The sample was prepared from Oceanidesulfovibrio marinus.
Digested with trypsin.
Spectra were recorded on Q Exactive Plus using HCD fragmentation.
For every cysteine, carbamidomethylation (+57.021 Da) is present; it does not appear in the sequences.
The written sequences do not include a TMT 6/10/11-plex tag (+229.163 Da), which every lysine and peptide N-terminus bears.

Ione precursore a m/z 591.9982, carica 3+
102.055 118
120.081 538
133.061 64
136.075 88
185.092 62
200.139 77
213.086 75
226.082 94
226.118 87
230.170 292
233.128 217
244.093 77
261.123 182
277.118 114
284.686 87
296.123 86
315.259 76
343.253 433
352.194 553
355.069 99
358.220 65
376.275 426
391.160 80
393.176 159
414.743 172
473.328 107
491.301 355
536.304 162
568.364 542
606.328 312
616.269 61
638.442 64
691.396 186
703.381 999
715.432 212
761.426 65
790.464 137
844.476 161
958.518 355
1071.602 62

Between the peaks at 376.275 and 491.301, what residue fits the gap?
A difference of 115.026 is observed; it matches aspartate (D), residue mass 115.027.

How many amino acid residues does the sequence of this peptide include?
Residue count: 11.

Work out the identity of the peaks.
y1 (376.275); y2 (491.301); y3 (606.328); y4 (703.381); y4^2 (352.194); b1 (343.253); b3 (568.364); b4 (715.432); b5 (844.476); b6 (958.518); b7 (1071.602); a1 (315.259); internal PD-28 (185.092); internal PD (213.086); internal EN-18 (226.082); internal PQ (226.118); internal EN (244.093); internal FE (277.118); internal FEN (391.160); internal PQFEN (616.269); immonium E (102.055); immonium F (120.081); whole tag (230.170)

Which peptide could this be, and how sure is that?
- IPQFENLPDDK: 99%

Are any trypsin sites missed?
Count: 0.

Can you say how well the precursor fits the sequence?
The m/z calculates to 591.9978, so the error is +0.7 ppm.

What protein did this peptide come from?
Cyclic nucleotide-binding domain-containing protein (E8L03_01095, A0ABX6NDD5), residues 9 to 19; it is shared, with other genes numbering 1.